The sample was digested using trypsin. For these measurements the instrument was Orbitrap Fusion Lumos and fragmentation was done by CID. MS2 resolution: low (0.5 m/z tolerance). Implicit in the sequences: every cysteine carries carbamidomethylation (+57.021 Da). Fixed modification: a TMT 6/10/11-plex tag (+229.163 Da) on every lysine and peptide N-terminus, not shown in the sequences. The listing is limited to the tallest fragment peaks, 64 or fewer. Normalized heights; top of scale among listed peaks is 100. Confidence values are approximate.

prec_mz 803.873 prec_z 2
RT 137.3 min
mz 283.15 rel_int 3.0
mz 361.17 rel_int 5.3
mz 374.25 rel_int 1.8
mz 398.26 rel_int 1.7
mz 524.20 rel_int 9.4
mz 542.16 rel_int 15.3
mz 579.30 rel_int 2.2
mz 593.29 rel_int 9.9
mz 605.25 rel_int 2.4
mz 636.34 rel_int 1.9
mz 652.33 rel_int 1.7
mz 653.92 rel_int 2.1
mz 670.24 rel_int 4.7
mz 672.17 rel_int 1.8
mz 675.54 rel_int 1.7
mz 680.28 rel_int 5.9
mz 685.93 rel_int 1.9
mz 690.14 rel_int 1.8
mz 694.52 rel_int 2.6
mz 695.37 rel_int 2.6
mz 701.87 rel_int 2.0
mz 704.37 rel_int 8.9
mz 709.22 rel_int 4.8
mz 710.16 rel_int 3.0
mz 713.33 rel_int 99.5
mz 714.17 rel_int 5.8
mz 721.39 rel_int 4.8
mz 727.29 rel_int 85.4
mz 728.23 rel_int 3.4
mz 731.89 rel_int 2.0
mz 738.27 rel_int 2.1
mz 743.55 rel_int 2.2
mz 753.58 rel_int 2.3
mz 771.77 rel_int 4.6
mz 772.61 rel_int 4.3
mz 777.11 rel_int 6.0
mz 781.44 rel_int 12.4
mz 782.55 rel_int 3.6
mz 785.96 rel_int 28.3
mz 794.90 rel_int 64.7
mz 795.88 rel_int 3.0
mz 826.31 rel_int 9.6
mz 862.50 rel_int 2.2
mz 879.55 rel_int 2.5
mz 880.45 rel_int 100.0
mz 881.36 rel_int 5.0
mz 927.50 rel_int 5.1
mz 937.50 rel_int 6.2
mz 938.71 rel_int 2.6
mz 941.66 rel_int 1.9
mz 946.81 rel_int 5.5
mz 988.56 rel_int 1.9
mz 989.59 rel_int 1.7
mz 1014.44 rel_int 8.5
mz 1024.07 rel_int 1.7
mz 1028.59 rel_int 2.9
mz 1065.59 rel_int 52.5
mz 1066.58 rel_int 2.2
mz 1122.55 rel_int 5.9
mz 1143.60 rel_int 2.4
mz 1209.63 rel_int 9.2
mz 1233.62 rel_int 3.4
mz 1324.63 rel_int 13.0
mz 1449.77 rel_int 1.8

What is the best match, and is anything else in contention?
SFESTVGQGSDTY (0.99)

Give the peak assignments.
y2 = 283.15, y3 = 398.26, y5 = 542.16, y6 = 670.24, y7 = 727.29, y8 = 826.31, y9 = 927.50, y10 = 1014.44, y11 = 1143.60, b3 = 593.29, b4 = 680.28, b5 = 781.44, b6 = 880.45, b7 = 937.50, b8 = 1065.59, b9 = 1122.55, b10 = 1209.63, b11 = 1324.63, y5-H2O = 524.20, y7-H2O = 709.22, b6-H2O = 862.50, precursor-H2O^2 = 794.90, y7+i = 728.23, b5+i = 782.55, b6+i = 881.36, b8+i = 1066.58

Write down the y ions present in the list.
y2, y3, y5, y6, y7, y8, y9, y10 and y11.

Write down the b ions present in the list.
b3, b4, b5, b6, b7, b8, b9, b10 and b11.

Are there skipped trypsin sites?
None present.

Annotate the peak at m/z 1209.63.
The peak at m/z 1209.63 comes from b10, that is, the first 10 residues (SFESTVGQGS), charge 1+.